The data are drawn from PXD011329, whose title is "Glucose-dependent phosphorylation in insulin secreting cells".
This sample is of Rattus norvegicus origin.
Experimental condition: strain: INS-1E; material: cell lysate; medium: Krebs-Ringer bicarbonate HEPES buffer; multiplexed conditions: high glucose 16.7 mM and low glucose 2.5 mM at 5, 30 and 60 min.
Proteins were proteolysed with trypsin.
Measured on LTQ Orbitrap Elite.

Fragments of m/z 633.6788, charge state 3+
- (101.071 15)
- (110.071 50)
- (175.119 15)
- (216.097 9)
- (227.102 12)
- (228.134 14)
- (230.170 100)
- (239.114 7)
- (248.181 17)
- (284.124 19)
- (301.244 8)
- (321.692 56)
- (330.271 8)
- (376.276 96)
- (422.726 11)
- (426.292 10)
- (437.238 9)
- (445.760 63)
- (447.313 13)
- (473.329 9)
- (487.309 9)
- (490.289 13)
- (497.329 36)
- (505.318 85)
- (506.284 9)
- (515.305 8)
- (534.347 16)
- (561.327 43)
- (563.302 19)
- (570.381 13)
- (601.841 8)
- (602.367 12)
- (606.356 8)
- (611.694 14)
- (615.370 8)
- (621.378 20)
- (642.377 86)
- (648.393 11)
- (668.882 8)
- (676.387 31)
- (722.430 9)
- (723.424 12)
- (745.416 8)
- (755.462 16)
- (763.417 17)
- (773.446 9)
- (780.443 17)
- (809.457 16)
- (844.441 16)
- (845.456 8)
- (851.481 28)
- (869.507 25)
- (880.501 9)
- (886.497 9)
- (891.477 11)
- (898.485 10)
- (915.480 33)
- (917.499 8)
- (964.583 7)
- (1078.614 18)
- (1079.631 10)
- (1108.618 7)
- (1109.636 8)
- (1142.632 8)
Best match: (tmt)-FEGLSQQASTSSAK(tmt)
Estimated confidence: near certain
Modified residues: a TMT 6/10/11-plex tag on the N-terminus and a TMT 6/10/11-plex tag on K14; Monoisotopic mass: 1898.0151 Da; Measured neutral mass: 1898.015 Da; Order not fixed by the main ion series: F1-E2
Ion assignments:
101.071	imm Q
230.170	whole tag
376.276	y_1
447.313	y_2
506.284	b_2
534.347	y_3
563.302	b_3
621.378	y_4
648.393	a_4
676.387	b_4
722.430	y_5
763.417	b_5
809.457	y_6
880.501	y_7
891.477	b_6